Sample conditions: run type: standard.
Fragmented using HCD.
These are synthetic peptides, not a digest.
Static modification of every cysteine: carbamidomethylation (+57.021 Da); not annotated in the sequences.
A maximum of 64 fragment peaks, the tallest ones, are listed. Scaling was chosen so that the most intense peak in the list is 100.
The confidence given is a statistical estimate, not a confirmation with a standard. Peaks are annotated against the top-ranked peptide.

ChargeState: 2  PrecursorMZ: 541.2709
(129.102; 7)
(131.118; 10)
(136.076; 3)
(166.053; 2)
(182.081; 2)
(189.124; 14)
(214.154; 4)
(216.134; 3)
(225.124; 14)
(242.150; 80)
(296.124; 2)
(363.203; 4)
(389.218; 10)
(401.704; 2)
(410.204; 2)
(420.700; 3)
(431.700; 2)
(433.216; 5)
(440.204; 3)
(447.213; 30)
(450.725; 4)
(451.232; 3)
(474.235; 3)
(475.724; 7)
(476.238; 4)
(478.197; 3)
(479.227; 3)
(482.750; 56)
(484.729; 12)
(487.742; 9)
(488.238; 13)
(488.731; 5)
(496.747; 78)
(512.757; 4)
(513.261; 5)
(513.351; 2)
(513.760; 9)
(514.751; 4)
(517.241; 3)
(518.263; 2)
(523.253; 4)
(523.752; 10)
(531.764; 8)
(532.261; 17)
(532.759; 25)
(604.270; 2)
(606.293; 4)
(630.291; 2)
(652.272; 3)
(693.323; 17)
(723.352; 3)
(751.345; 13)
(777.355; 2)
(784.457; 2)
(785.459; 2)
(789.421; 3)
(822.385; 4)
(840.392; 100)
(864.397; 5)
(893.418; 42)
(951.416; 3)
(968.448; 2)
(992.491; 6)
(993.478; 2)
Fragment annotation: 189.124 = y2, 478.197 = y4, 606.293 = y5, 693.323 = y6, 840.392 = y7, 420.700 = y7 2+, 968.448 = y8, 484.729 = y8 2+, 242.150 = b2, 389.218 = b3, 893.418 = b7, 447.213 = b7 2+, 992.491 = b8, 496.747 = b8 2+, 822.385 = y7-H2O, 951.416 = y8-NH3, 475.724 = y8-H2O 2+, 225.124 = b2-NH3, 487.742 = b8-H2O 2+, 488.238 = b8-NH3 2+, 214.154 = a2, 532.261 = precursor-H2O 2+, 532.759 = precursor-NH3 2+, 216.134 = internal-SK, 363.203 = internal-FSK, 517.241 = internal-KCEV
Interpretation: LQFSKCEVA - secure
Chemical formula: C47H76N12O15S | Explained intensity: 71% | Cleavages seen: 7 of 8 | Neutral mass: 1080.527 Da | Stretches of unproven order: C6-E7